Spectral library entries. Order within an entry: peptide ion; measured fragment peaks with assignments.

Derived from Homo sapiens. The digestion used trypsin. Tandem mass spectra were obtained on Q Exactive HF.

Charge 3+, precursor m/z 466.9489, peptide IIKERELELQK
101.0712|88 "immonium Q"
110.0714|45
117.5184|35
120.0816|45
122.1262|40
129.1024|1000 "y1-18"
130.0864|400 "y1-17"
131.7296|43
147.0741|42
147.1129|449 "y1"
156.1362|43
175.1201|53
199.1807|981 "a2"
208.3370|55
225.1217|36
227.1750|90 "b2"
240.1331|185
242.1489|57 "LQ internal"
257.1604|92 "y2-18"
258.1440|286 "y2-17"
325.7341|39
388.2542|88 "y3"
393.2083|62
435.7591|76
440.7517|50
449.7514|206 "y7-17^2"
458.2655|78 "y7^2"
492.2939|137
505.2610|43
506.2910|58 "b8^2"
513.7798|86 "y8-18^2"
517.3016|40 "y4"
522.7875|80 "y8^2"
578.3220|281 "y9-17^2"
586.8361|860 "y9^2"
634.8624|53 "y10-17^2"
643.3784|616 "y10^2"
656.3759|75
785.4165|265
870.5024|184
898.4963|526 "y7-17"
983.5947|50
1011.5742|279 "b8"
1026.5479|243 "y8-18"
1139.6282|48
Reliability: 99%

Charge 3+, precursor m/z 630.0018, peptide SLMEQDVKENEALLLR
101.0711|47 "immonium Q"
104.0532|180 "immonium M"
110.0716|489
120.0807|80
123.4760|51
129.1026|358
134.6165|56
136.0759|72
143.1172|54
156.0788|51
158.0917|56 "y1-17"
173.1283|1000 "a2"
175.1183|260 "y1"
181.1074|87
185.1290|45 "AL internal"
185.1646|259
187.1079|81
199.1795|94 "LL-28 internal"
201.1224|392 "b2"
209.1031|273
213.1588|281
227.1722|54 "LL internal"
243.1344|64
261.0900|92 "ME internal"
304.1772|52
342.2013|239
355.1199|67
401.2880|63 "y3"
409.2318|250
504.1714|59 "MEQD internal"
514.3660|47 "y4"
543.3146|88 "y9^2"
564.3135|49
585.4083|79 "y5"
589.3070|78
592.8554|75 "y10^2"
703.3780|75
705.3801|59 "y12-18^2"
705.8855|87 "y12-17^2"
758.4395|55
762.4142|54
762.9075|61
769.9067|76 "y13-18^2"
797.9188|80
817.4545|515
828.4872|102 "y7"
833.4469|72
833.9412|103
844.4232|192 "y14^2"
856.3856|69
883.4612|62
940.4927|58 "y8-17"
957.5303|242 "y8"
1046.5684|95
1085.6111|275 "y9"
1086.5988|52
Reliability: 99%

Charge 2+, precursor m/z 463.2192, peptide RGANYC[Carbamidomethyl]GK
117.2698|147
129.1024|1000 "y1-18"
130.0868|288 "y1-17"
133.0428|196 "immonium C(cam)"
136.0759|213 "immonium Y"
147.1133|276 "y1"
156.1307|157
168.8721|148
175.1193|371
176.7603|179
186.1234|162 "y2-18"
202.5479|165
204.1345|315 "y2"
209.2735|262
271.1518|231
277.6364|166
306.0271|175
360.0271|170
364.1656|229 "y3"
399.2076|715 "b4"
534.2801|224 "a5"
545.6417|156
562.2722|376 "b5"
655.3514|607
722.2985|223 "b6"
797.3292|268
802.4155|161
924.6887|156
Reliability: 98%

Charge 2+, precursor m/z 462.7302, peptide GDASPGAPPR
110.0710|19
120.0810|23
127.0506|67
129.1029|152
129.1130|16 "immonium R"
129.1170|14
130.0870|32
131.0814|32 "AS-28 internal"
136.0765|23
145.0607|28 "a2"
147.1129|59
155.0812|108 "PG internal"
157.0970|30
159.0763|101 "AS internal"
173.0553|132 "b2"
175.1189|126 "y1"
208.7091|16
208.7284|17
215.0662|34
216.0983|24 "a3"
222.3336|15
226.0823|18 "b3-18"
226.1188|88 "PGA internal"
244.0931|196 "b3"
268.0930|16
285.1185|70
286.1034|116
297.6717|583 "y6^2"
303.1319|18 "a4"
309.1914|17
313.1134|85 "b4-18"
331.1245|68 "b4"
352.1989|121 "y3-17"
359.0280|71
369.2252|306 "y3"
440.2625|127 "y4"
455.1478|17
497.2820|391 "y5"
515.4102|16
534.3015|20
594.3362|1000 "y6"
681.3676|85 "y7"
752.4109|25 "y8"
794.4172|26
795.4084|104
Reliability: 99%